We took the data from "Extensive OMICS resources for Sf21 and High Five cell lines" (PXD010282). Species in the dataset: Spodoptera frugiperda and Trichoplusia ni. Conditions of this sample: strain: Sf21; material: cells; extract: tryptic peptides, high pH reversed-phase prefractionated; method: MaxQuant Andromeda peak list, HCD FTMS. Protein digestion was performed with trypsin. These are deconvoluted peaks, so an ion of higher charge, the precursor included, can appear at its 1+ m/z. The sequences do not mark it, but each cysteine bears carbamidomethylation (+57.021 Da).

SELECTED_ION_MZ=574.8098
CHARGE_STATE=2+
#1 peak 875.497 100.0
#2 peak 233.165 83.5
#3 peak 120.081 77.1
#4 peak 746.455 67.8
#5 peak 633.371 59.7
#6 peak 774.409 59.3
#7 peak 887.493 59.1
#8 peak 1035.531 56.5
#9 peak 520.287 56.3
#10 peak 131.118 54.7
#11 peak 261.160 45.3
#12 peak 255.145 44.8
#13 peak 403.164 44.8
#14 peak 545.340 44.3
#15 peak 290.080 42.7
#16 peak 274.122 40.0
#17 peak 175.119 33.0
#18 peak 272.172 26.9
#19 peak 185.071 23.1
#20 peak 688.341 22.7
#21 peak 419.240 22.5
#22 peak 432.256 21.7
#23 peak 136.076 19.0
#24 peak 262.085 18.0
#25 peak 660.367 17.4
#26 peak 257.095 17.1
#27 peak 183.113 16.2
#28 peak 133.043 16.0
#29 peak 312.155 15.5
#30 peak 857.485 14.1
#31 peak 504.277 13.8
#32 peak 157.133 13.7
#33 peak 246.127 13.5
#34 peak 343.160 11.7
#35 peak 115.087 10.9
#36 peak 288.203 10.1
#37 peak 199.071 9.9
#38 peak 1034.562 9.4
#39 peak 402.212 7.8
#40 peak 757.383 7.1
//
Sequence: ICELLTFPR [0.99]
PTMs: only the fixed ones | Elemental formula: C52H85N13O14S | Monoisotopic mass: 1147.6060 Da | Matched intensity: 56% | Bonds covered: 8 of 8 | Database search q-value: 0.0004 | Observed mass: 1147.605 Da | Order not shown by the fragments: none
Explained peaks:
- imm F, 120.081
- imm C(cam), 133.043
- y1, 175.119
- a2, 246.127
- y2-17, 255.145
- internal CE-28, 262.085
- y2, 272.172
- b2, 274.122
- internal CE, 290.080
- y3-17, 402.212
- b3, 403.164
- y3, 419.240
- y4, 520.287
- y5, 633.371
- y6, 746.455
- y7-18, 857.485
- y7, 875.497
- y8, 1035.531